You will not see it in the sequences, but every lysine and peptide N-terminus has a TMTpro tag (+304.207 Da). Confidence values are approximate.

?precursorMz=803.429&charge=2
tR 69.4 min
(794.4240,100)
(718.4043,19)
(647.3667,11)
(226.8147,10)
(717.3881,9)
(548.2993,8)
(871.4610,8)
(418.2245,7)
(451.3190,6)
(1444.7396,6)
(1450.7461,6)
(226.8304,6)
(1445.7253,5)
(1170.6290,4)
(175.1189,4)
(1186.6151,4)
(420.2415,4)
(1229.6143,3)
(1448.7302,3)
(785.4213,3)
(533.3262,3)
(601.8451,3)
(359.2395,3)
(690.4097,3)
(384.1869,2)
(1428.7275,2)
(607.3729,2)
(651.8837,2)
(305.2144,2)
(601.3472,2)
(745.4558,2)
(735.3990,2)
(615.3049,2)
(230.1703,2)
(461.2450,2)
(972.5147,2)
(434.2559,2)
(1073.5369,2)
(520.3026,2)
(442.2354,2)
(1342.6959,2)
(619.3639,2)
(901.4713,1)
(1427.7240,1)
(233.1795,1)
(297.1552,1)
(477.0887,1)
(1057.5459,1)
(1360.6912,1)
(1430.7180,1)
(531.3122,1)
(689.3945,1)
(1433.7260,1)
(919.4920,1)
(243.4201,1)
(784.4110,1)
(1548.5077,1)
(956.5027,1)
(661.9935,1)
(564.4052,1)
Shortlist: {"DIW[+15.9949]PSAQEIAR": "fairly high, 90%"}
Calculated mass: 1604.8483 Da
Explained intensity: 52%
Neutral mass: 1604.843 Da
Assigned peaks: 175.1189 = y1; 305.2144 = whole tag; 359.2395 = y3; 384.1869 = int PSAQ; 420.2415 = b1; 533.3262 = b2; 717.3881 = b3-H2O; 735.3990 = b3; 794.4240 = precursor-H2O++; 871.4610 = y8; 901.4713 = b5-H2O; 919.4920 = b5; 972.5147 = b6-H2O; 1073.5369 = y9; 1186.6151 = y10; 1229.6143 = b8-H2O; 1342.6959 = b9-H2O

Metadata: For digestion, trypsin was used. The mass spectrometer used for acquisition was Orbitrap Fusion Lumos.